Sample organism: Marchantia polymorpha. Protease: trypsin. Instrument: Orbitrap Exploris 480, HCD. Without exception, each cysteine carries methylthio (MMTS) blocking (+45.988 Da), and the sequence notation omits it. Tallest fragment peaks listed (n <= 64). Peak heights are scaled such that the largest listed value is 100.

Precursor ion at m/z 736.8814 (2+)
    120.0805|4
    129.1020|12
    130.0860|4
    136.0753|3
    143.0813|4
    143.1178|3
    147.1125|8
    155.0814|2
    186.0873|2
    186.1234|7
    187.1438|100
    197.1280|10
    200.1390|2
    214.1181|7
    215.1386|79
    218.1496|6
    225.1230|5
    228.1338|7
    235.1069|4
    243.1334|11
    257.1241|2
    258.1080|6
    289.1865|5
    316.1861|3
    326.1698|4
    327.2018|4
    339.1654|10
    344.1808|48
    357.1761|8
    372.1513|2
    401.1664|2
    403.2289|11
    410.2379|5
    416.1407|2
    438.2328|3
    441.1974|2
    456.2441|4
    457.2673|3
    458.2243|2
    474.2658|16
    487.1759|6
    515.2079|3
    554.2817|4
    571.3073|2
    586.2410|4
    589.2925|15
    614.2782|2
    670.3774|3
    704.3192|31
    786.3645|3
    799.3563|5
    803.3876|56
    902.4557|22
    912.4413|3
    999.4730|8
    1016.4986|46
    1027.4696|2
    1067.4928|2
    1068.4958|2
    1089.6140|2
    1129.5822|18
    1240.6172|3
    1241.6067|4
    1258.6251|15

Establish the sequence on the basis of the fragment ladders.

From precursor m/z 736.8814 and charge 2+, the neutral mass comes to 1471.748 Da.

Start at 19.018 (water plus a proton) and follow the y series from the C-terminus:
y1 147.1125: +128.0947 = K
y2 218.1496: +71.0371 = A
y3 289.1865: +71.0369 = A
y4 403.2289: +114.0424 = N
y5 474.2658: +71.0369 = A
y6 589.2925: +115.0267 = D
y7 704.3192: +115.0267 = D
y8 803.3876: +99.0684 = V
y9 902.4557: +99.0681 = V
y10 1016.4986: +114.0429 = N
y11 1129.5822: +113.0836 = L/I
y12 1258.6251: +129.0429 = E
Step from the last y ion to MH+: 214.13 = a gap that may be L/I + T (this step gives no order)

Stepping through the b ions from the N-terminus, beginning from a proton (1.007):
b2 215.1386: +214.1313 = a gap that may be L/I + T (this step gives no order)
b3 344.1808: +129.0422 = E
b4 457.2673: +113.0865 = L/I
b5 571.3073: +114.0400 = N
b6 670.3774: +99.0701 = V

What the steps support is <gap 214.1313>ELNVVDDANAAK; they leave the rest open. Mass does not tell L from I, so L stands for either.

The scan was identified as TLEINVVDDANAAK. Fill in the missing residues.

- TL: calculated 214.132, observed 214.1313
Calculated mass 1471.752 Da; observed 1471.748 Da.

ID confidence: high
Peak assignments: 129.1020 [y1-H2O]; 130.0860 [y1-NH3]; 143.0813 [int AA]; 147.1125 [y1]; 186.0873 [int AN]; 186.1234 [int NV-CO]; 187.1438 [a2]; 197.1280 [b2-H2O]; 200.1390 [y2-H2O]; 214.1181 [int NV]; 215.1386 [b2]; 218.1496 [y2]; 225.1230 [int LE-H2O]; 228.1338 [int IN]; 243.1334 [int LE]; 257.1241 [int ANA]; 289.1865 [y3]; 316.1861 [a3]; 326.1698 [b3-H2O]; 327.2018 [int INV]; 339.1654 [int EIN-H2O]; 344.1808 [b3]; 357.1761 [int EIN]; 372.1513 [int DANA]; 401.1664 [int VDDA]; 403.2289 [y4]; 416.1407 [int DDAN]; 456.2441 [int EINV]; 457.2673 [b4]; 474.2658 [y5]; 554.2817 [b5-NH3]; 571.3073 [b5]; 589.2925 [y6]; 670.3774 [b6]; 704.3192 [y7]; 786.3645 [y8-NH3]; 803.3876 [y8]; 902.4557 [y9]; 999.4730 [y10-NH3]; 1016.4986 [y10]; 1129.5822 [y11]; 1240.6172 [y12-H2O]; 1241.6067 [y12-NH3]; 1258.6251 [y12]